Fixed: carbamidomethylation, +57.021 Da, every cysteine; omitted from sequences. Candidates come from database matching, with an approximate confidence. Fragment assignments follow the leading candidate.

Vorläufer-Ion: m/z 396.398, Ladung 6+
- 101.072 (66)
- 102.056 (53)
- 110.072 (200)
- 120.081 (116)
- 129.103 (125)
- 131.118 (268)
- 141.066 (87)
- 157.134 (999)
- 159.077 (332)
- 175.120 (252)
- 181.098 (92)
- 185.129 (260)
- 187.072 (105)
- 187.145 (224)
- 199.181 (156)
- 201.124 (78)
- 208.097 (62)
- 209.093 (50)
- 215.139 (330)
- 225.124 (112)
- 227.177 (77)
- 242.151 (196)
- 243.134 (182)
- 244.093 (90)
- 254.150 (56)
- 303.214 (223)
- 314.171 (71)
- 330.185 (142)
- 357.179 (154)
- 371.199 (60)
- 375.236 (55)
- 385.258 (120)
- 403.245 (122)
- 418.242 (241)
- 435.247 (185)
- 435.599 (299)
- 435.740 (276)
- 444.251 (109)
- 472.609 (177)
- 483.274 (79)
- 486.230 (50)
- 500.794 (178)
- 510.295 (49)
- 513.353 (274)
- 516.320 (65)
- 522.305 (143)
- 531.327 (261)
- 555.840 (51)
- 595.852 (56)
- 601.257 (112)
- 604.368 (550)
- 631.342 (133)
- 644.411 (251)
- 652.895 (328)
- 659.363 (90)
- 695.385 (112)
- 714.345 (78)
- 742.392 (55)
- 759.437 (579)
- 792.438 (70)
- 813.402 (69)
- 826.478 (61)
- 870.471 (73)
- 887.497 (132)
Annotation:
175.12,y1
385.26,y3
513.35,y4
826.48,y7
555.84,y9++
604.37,y10++
403.25,y10+++
652.90,y11++
435.60,y11+++
215.14,b2
483.27,y8-NH3++
595.85,y10-NH3++
510.30,b5-H2O
187.15,a2
314.17,internal LEA
695.39,internal PKRPTD
102.06,imm E
Best candidate: TLLEAIDAIEPPKRPTDKPLR
Chance of being right: 90%
Share of listed intensity explained: 28%; Cleavages seen: 8 of 20; Organism: Neurospora crassa; Order taken from the database: T1-L2, L3-E10, K13-R14, P15-D17, P19-L20

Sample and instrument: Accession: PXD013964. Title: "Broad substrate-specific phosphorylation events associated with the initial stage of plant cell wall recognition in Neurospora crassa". This one is from Neurospora crassa. The digesting enzyme was trypsin. The peptides were measured on Q Exactive.